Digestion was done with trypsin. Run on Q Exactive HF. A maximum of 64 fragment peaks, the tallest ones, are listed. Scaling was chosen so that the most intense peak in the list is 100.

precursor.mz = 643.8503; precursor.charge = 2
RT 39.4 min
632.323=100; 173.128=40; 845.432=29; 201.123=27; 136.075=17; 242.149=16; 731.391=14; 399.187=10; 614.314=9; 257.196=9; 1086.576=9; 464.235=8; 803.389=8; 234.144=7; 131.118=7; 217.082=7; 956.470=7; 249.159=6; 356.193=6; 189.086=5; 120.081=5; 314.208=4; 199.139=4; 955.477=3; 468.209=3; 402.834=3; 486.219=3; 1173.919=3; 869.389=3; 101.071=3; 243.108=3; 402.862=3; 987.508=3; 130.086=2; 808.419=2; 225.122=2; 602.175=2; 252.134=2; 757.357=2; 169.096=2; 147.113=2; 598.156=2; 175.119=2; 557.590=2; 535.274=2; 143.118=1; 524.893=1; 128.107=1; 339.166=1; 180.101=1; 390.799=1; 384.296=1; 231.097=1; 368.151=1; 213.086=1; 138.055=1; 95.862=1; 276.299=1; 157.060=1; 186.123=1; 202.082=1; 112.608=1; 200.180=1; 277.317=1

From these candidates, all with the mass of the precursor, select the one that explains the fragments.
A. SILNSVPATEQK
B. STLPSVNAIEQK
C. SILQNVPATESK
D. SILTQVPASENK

C, which is SILQNVPATESK. Matched ions (b and y): 4 for A, 2 for B, 10 for C and 4 for D.

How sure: 0.99
Peak identities:
imm(Q): 101.07
y1-NH3+: 130.09
y1+: 147.11
int PA: 169.10
a2+: 173.13
int ES-CO: 189.09
b2+: 201.12
int TE-H2O: 213.09
int ES: 217.08
int TE: 231.10
y2+: 234.14
int LQ: 242.15
int QN: 243.11
b3+: 314.21
int LQN: 356.19
int PATE: 399.19
y4+: 464.24
int PATES: 486.22
y5+: 535.27
y6-H2O+: 614.31
y6+: 632.32
y7+: 731.39
y8+: 845.43
y9-H2O+: 955.48
y9-NH3+: 956.47
y10+: 1086.58